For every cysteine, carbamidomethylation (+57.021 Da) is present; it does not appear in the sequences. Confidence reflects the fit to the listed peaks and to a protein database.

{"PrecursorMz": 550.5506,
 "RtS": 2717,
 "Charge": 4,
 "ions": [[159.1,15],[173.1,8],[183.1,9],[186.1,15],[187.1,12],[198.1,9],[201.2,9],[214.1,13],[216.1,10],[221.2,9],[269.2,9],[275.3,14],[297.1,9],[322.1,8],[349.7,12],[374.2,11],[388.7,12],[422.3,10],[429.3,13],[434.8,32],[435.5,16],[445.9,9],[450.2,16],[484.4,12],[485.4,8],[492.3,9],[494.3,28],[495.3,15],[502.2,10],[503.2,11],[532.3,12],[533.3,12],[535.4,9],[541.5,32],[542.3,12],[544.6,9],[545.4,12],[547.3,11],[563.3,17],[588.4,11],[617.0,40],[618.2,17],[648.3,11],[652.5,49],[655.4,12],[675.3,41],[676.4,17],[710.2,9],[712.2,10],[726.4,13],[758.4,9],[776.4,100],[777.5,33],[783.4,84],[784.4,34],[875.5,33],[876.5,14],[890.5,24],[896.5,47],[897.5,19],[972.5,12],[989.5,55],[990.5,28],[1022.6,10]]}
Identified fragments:
| m/z | ion |
|---|---|
| 275.3 | y2 |
| 374.2 | y3 |
| 503.2 | y4 |
| 675.3 | y6 |
| 776.4 | y7 |
| 388.7 | y7^2 |
| 989.5 | y9 |
| 588.4 | y11^2 |
| 617.0 | y12^2 |
| 652.5 | y13^2 |
| 450.2 | b5 |
| 563.3 | b6 |
| 726.4 | b7 |
| 783.4 | b8 |
| 896.5 | b9 |
| 484.4 | b10^2 |
| 972.5 | y9-17 |
| 547.3 | b12-18^2 |
| 214.1 | a3 |
| 422.3 | a5 |
| 535.4 | a6 |
| 875.5 | y8 or y17^2 |
| 676.4 | y6 M+1 |
| 777.5 | y7 M+1 |
| 784.4 | b8 M+1 |
| 897.5 | b9 M+1 |
| 990.5 | y9 M+1 |
Putative peptide: AGLAHLYGIAGSVNVTGDEVKK, probability 99%
Mods: none; Calculated mass: 2198.1695 Da; Intensity explained: 61%; Bonds covered: 13 of 21; Source protein: Fructose-1,6-bisphosphatase isozyme 2 (FBP2, O00757); Residues: 52-73; Taxon: Homo sapiens; Observed mass: 2198.173 Da; Residues whose order the peaks leave open: A1-H5, S12-V13, N14-V15, G17-D18

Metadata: Source organism: Homo sapiens. Label-free proteomic profiling of healthy human skeletal muscle biopsies from two groups, to describe molecular differences in muscle under physiological conditions. The proteomes of the two groups were compared as part of a combined morphological, transcriptomic and proteomic study. Recorded for this sample: material: skeletal muscle biopsy; clinical group: healthy (no neuromuscular disorder); extract: whole tissue protein lysate, tryptic digest. The enzyme used for digestion was trypsin. Mass spectrometer: Orbitrap Fusion Lumos. Fragmentation method: HCD. Fragment masses are of low resolution, good to about 0.5 m/z.